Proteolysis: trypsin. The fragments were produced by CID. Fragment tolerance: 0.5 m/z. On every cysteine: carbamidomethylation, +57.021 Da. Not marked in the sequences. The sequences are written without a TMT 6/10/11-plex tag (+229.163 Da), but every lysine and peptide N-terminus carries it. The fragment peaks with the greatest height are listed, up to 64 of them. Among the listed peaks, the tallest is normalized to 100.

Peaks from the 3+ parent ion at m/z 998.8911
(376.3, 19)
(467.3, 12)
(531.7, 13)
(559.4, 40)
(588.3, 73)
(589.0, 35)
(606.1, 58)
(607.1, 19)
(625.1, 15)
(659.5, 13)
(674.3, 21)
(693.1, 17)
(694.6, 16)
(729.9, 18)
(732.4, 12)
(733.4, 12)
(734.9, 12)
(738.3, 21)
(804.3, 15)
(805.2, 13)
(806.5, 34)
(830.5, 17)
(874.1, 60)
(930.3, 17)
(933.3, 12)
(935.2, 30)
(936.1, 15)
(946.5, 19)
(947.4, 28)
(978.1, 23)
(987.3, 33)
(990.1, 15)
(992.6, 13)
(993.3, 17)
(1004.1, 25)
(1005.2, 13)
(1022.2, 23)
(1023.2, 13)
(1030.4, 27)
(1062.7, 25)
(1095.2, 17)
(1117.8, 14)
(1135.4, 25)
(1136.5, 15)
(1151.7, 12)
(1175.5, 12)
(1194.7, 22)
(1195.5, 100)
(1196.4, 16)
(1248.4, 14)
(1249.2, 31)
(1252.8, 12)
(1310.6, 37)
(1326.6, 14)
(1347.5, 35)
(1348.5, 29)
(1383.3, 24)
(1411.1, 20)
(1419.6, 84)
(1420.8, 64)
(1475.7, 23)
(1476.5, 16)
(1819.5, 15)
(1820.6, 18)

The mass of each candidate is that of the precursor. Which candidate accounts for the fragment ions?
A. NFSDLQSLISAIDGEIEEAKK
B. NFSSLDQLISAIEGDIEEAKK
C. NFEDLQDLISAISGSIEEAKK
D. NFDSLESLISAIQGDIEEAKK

It's D: NFDSLESLISAIQGDIEEAKK.

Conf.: 99%
Peak assignments:
mz,ion
376.3,y1 +K
804.3,y3 +AK
933.3,y4 +E
467.3,y4^2+
1062.7,y5 +E
531.7,y5^2+
1175.5,y6 +I
1347.5,y8 +GD
674.3,y8^2+
1475.7,y9 +Q
738.3,y9^2+
830.5,y11^2+ +AI
874.1,y12^2+ +S
930.3,y13^2+ +I
987.3,y14^2+ +L
1030.4,y15^2+ +S
1095.2,y16^2+ +E
1151.7,y17^2+ +L
1195.5,y18^2+ +S
1252.8,y19^2+ +D
1326.6,y20^2+ +F
606.1,b3 +NFD
693.1,b4 +S
806.5,b5 +L
935.2,b6 +E
1022.2,b7 +S
1135.4,b8 +L
1248.4,b9 +I
1819.5,b15
1310.6,b20^2+
978.1,y14-H2O^2+
588.3,y6^2+ or b3-H2O
607.1,b3 isotope
936.1,b6 isotope
1023.2,b7 isotope
1136.5,b8 isotope
1348.5,y8 isotope
1476.5,y9 isotope
1820.6,b15 isotope